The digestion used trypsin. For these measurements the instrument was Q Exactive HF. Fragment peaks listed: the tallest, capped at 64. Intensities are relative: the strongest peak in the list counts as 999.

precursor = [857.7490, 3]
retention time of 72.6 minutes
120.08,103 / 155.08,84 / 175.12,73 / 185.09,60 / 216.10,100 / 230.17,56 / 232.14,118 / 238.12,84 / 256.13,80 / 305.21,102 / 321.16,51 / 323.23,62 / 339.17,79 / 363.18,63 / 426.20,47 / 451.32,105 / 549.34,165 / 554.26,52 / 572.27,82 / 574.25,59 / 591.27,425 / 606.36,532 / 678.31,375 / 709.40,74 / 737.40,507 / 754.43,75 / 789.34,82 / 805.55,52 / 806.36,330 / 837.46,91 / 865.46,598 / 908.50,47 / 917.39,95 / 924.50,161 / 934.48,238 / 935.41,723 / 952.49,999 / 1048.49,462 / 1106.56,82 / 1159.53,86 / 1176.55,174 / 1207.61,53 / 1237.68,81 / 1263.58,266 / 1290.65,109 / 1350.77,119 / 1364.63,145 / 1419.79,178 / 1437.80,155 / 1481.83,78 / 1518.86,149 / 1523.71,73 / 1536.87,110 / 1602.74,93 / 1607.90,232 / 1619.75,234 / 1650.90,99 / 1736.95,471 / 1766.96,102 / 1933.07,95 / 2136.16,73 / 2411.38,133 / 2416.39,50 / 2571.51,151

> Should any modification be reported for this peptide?
Yes. On the peptide: a TMTpro tag on the N-terminus.

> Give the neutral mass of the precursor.
First m/z − 1.00728, then × 3: 2570.225 Da.

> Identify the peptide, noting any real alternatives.
[+304.2071]-PFGMQSPGTTSQIEQSPMMGR [0.99]

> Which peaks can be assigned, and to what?
imm F at 120.08 | int. PG at 155.08 | y1 at 175.12 | int. SP at 185.09 | int. QS at 216.10 | y2 at 232.14 | int. PGT-18 at 238.12 | int. PGT at 256.13 | cleaved tag at 305.21 | y3 at 363.18 | b2 at 549.34 | int. PGTTSQ at 572.27 | y5-17 at 574.25 | y5 at 591.27 | b3 at 606.36 | y6 at 678.31 | a4 at 709.40 | b4 at 737.40 | y7-17 at 789.34 | y7 at 806.36 | a5 at 837.46 | b5 at 865.46 | y8-18 at 917.39 | a6 at 924.50 | b6-18 at 934.48 | y8 at 935.41 | b6 at 952.49 | y9 at 1048.49 | b8 at 1106.56 | y10-17 at 1159.53 | y10 at 1176.55 | b9 at 1207.61 | y11 at 1263.58 | b10-18 at 1290.65 | y12 at 1364.63 | y15-17 at 1602.74 | y15 at 1619.75

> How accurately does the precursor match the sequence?
theoretical_mz=857.7490; error=0.0 ppm.

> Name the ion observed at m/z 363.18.
m/z 363.18 is due to y3, that is, the last 3 residues (MGR), charge 1+.